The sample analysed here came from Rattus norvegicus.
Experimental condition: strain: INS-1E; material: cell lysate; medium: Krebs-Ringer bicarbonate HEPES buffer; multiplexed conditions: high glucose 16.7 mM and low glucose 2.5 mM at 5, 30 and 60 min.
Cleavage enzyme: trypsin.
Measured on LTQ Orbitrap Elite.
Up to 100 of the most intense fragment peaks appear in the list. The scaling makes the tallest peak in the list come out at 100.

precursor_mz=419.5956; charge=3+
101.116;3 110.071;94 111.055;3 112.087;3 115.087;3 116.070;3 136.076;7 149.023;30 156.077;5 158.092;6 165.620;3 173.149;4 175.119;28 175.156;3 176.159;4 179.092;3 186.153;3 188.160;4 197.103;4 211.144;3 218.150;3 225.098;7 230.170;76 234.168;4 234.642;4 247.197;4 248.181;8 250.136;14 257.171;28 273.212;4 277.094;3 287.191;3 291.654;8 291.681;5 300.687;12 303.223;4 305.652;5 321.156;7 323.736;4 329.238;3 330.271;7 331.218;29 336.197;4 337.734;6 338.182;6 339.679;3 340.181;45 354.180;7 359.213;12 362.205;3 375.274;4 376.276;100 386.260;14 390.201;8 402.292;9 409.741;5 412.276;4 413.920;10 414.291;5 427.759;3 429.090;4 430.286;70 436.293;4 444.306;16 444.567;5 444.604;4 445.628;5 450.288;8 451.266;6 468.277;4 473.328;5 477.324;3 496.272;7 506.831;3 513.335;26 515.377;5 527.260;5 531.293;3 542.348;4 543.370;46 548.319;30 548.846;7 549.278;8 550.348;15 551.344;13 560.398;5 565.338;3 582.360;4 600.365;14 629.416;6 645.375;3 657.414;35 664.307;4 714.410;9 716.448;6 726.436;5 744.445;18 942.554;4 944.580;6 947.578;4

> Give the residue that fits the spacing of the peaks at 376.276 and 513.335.
gap=137.059; residue=histidine (H); residue mass=137.059

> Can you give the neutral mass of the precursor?
Using (m/z − 1.00728) × 3, the mass is 1255.765 Da.

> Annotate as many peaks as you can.
ion	m/z
imm. H	110.071
SH-28 internal	197.103
SH internal	225.098
intact tag	230.170
y2^2+	257.171
y3-18^2+	291.681
y3^2+	300.687
a1	303.223
b1	331.218
y1	376.276
a2	402.292
b2-18	412.276
p-17^3+	413.920
b2	430.286
y2	513.335
a3	515.377
b3	543.370
y3-18	582.360
y3	600.365
a4	629.416
b4	657.414
y4	714.410
a5	716.448
b5-18	726.436
b5	744.445

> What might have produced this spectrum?
1) (tmt)-TVLNSHK(tmt) (0.99)

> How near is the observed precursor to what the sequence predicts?
The theoretical value, m/z 419.5957, yields a relative error of -0.4 ppm.

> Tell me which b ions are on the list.
b1, b2, b3, b4 and b5.

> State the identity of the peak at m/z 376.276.
Peak at m/z 376.276, assigned y1: the last residue (K), charge 1+.

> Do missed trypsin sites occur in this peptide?
No.